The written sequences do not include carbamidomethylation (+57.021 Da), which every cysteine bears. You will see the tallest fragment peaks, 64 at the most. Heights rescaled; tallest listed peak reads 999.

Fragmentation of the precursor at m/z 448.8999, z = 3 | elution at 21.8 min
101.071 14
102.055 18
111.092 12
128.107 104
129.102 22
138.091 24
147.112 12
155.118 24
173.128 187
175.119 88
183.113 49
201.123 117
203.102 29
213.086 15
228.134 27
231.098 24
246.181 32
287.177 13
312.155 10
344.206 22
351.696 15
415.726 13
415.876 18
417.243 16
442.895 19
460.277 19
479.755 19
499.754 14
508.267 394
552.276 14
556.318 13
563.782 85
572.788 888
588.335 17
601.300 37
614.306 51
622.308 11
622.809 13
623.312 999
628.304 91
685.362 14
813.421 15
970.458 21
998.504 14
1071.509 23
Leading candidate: VTEGQQERLER
Assignment confidence: 0.99
Precursor mass error: -1.1 ppm | Protein's organism: Homo sapiens
Marked peaks: imm Q at 101.071, imm E at 102.055, a2 at 173.128, y1 at 175.119, b2-H2O at 183.113, b2 at 201.123, int. TE-CO at 203.102, int. TE-H2O at 213.086, int. TE at 231.098, y4^2 at 287.177, b3-H2O at 312.155, y5^2 at 351.696, y6^2 at 415.726, y10^3 at 415.876, y3 at 417.243, prec-H2O^3 at 442.895, y7^2 at 479.755, y8-NH3^2 at 499.754, y8^2 at 508.267, y4-NH3 at 556.318, y9-H2O^2 at 563.782, y9^2 at 572.788, y10-H2O^2 at 614.306, y10^2 at 623.312, y5-NH3 at 685.362, y6-NH3 at 813.421, y8-NH3 at 998.504

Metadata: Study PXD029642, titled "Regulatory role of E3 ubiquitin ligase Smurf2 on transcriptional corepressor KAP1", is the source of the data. Organism(s): Homo sapiens. Conditions of this sample: strain: HEK293T; material: cells; genotype: FLAG-KAP1 overexpression. Proteolysis was carried out with trypsin. Data were collected with HCD fragmentation on Q Exactive.